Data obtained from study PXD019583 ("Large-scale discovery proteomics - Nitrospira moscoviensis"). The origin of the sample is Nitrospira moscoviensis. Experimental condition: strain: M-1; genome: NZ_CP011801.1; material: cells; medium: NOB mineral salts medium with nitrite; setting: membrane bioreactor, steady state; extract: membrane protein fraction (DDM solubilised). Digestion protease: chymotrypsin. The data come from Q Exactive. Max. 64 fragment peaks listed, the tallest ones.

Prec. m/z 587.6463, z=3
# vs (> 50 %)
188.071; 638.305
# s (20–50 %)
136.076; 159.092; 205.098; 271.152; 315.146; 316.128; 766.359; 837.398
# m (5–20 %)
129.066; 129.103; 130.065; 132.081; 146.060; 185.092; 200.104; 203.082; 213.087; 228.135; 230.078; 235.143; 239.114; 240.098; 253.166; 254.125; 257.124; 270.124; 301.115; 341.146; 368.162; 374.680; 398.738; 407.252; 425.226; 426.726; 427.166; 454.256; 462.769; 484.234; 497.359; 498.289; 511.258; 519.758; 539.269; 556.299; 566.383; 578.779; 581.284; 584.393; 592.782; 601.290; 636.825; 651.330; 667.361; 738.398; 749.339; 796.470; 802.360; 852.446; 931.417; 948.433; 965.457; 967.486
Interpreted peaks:
205.098 y1
368.162 y2
581.284 y4
638.305 y5
766.359 y6
837.398 y7
965.457 y8
497.359 b4
584.393 b5
796.470 b7
398.738 b7^2+
462.769 b8^2+
498.289 b9^2+
254.125 y3-17^2+
749.339 y6-17
948.433 y8-17
253.166 b2-17
566.383 b5-18
454.256 b8-17^2+
185.092 int(SP)
200.104 int(QA)
213.087 int(PD)
257.124 int(AQG)
271.152 int(GGR)
341.146 int(PDQ)
136.076 Imm-Y
159.092 Imm-W
Interpretation: IRKVSPDQAQGGRYW - very high, 99%
Mods: none; Monoisotopic mass: 1759.9118 Da; Matched intensity: 50%; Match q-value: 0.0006; Order not fixed by the main ion series: I1-V4, P6-D7, G12-R13